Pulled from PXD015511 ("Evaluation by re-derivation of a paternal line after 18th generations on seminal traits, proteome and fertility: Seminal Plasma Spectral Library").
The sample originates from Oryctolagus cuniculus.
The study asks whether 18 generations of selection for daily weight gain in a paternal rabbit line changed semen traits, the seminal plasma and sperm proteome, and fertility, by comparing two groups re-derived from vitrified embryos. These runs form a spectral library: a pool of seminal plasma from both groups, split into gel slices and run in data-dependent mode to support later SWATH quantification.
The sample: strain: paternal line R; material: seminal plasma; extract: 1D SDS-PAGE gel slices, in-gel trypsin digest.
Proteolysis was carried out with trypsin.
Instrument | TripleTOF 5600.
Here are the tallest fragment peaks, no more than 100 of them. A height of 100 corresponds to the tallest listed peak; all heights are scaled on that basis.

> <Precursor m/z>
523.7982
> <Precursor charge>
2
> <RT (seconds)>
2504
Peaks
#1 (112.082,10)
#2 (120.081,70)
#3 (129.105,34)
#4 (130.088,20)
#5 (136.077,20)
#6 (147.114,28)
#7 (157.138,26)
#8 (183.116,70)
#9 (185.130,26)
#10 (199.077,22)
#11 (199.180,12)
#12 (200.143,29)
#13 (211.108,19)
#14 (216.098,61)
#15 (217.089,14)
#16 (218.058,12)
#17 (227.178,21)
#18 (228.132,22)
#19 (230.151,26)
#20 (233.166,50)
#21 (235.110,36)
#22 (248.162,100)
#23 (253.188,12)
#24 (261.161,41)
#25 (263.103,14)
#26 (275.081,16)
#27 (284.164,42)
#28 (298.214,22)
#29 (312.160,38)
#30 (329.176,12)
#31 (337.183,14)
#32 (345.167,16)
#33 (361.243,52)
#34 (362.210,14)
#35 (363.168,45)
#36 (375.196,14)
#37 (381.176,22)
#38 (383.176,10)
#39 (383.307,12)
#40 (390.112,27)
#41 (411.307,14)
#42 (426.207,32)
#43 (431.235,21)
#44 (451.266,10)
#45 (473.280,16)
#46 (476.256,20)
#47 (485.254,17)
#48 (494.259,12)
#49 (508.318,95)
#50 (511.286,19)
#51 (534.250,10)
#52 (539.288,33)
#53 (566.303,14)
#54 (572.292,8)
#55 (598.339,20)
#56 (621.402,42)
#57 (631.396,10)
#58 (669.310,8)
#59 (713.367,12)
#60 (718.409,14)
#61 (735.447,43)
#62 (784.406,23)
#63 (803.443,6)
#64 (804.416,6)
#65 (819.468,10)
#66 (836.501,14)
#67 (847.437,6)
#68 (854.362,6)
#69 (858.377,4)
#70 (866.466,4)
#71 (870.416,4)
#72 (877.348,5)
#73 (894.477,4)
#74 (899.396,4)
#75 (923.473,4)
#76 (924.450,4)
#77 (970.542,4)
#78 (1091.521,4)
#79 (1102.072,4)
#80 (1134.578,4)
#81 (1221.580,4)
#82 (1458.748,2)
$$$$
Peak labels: 120.08 (Imm-F); 130.09 (y1-NH3); 147.11 (y1); 183.12 (a2); 211.11 (b2); 216.10 (int. TN); 230.15 (y2-H2O); 233.17 (int. IF-CO); 248.16 (y2); 261.16 (int. IF); 284.16 (a3); 312.16 (b3); 361.24 (y3); 362.21 (int. FIT); 426.21 (b4); 476.26 (int. TNIF); 508.32 (y4); 539.29 (b5); 621.40 (y5); 718.41 (y6-NH3); 735.45 (y6); 819.47 (y7-NH3); 836.50 (y7)
Best candidate: (pyro)-QVTNIFITK, near certain
Calculated mass: 1045.5808 Da
Mass error: +1.0 ppm
Matched intensity: 53%
Cleavages seen: 7 of 8
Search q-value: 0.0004
Protein match: Ectonucleotide pyrophosphatase/phosphodiesterase family member 5 (ENPP5, G1T4E0)
Taxon: Oryctolagus cuniculus
Order taken from the database: Q1-V2